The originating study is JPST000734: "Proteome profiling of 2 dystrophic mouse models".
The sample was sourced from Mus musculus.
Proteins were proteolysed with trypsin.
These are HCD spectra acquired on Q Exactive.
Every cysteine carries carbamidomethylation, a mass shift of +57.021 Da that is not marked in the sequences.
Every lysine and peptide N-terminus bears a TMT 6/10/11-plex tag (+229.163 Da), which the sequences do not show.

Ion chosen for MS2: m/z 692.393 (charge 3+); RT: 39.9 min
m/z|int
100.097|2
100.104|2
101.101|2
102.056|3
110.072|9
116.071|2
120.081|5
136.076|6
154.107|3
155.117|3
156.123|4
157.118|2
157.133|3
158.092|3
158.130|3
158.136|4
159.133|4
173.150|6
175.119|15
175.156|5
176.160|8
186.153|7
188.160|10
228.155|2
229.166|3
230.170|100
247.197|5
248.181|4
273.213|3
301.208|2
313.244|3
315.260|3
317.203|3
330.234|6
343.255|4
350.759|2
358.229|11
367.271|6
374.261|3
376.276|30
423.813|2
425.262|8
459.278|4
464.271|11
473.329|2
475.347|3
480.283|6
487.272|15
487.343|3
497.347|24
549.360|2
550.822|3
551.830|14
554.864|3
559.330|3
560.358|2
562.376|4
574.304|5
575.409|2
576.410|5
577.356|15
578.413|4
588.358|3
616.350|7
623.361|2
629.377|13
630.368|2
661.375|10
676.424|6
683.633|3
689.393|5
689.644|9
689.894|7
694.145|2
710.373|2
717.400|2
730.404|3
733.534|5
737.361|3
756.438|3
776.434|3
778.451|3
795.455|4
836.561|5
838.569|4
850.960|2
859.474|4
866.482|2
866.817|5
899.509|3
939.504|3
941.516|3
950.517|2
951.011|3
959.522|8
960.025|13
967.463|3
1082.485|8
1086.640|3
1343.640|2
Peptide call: QESYTEDFIKK
Probability: 99%
Calculated mass: 2074.1555 Da
Intensity explained: 40%
Taxon: Mus musculus
Observed mass: 2074.157 Da
Residues whose order the peaks leave open: T5-E6
Interpreted peaks:
mz,ion
102.056,imm. E
120.081,imm. F
136.076,imm. Y
230.170,tag ion
330.234,a1
358.229,b1
367.271,y2++
376.276,y1
423.813,y3++
459.278,a2
487.272,b2
497.347,y4++
554.864,y5++
574.304,b3
733.534,y2
737.361,b4
850.960,y10-NH3++
859.474,y10++
967.463,b6
1082.485,b7